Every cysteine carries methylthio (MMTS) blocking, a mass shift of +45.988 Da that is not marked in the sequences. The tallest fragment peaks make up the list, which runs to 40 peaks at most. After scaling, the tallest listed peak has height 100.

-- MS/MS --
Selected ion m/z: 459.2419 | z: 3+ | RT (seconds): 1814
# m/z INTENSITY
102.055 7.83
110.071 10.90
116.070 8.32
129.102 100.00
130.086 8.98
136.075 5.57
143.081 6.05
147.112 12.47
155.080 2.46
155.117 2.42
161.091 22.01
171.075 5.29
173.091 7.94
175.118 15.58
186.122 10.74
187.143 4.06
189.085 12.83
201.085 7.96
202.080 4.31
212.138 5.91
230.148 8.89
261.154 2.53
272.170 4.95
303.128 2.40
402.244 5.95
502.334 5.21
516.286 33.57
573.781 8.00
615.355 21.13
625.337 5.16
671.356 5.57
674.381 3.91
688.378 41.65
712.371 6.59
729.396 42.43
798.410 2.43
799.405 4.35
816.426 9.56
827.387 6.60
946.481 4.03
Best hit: TKAEEEADKLNK (0.90)
Modified residues: none; Theoretical neutral mass: 1374.6991 Da; Share of listed intensity explained: 34%; Backbone bonds with an ion: 5 of 11; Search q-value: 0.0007; Protein match: Rab guanine nucleotide exchange factor SEC2 (SEC2, P17065); Species: Saccharomyces cerevisiae; Observed mass: 1374.704 Da
Peak identities: y1-H2O at 129.10, y1 at 147.11, y1-NH3 at 130.09, b2 at 230.15, y10^2 at 573.78, E immonium at 102.06, b2-H2O at 212.14, y4 at 502.33, y8 at 946.48, y2 at 261.15

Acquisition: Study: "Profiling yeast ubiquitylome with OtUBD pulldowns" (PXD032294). The analysed material came from Saccharomyces cerevisiae. Experimental condition: material: whole cell lysate, affinity pulldown eluate; medium: YPD; time: mid-exponential phase. The digest was prepared with trypsin. Spectra were acquired on Q Exactive.